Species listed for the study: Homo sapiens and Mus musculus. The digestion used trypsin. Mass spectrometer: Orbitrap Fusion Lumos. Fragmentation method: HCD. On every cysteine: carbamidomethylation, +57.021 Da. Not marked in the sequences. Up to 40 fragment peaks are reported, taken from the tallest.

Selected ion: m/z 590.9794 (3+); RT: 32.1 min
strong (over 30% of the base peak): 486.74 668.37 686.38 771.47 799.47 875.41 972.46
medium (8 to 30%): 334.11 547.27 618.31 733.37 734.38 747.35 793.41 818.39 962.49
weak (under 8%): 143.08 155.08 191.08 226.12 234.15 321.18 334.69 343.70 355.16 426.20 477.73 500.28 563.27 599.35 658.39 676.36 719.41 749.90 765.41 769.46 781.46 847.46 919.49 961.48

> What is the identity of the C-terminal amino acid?
It is lysine (K).

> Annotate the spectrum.
PG internal: 155.08
PGA internal: 226.12
y2: 234.15
y3: 321.18
b6-H2O^2: 334.69
b6^2: 343.70
PGAE internal: 355.16
PGAEA internal: 426.20
y10-H2O^2: 477.73
y10^2: 486.74
b4: 500.28
y5: 547.27
b5: 599.35
y6: 618.31
a6: 658.39
b6-H2O: 668.37
b6: 686.38
y7: 747.35
a7: 771.47
b7-H2O: 781.46
b7: 799.47
y8: 818.39
y9: 875.41
y10: 972.46

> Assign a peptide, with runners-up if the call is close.
  RTIEVSIPGAEAPESSK: high

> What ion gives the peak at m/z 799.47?
Ion: b7. m/z: 799.47. Corresponds to the first 7 residues (RTIEVSI), charge 1+.

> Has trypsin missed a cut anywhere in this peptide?
It contains 1, located after R1.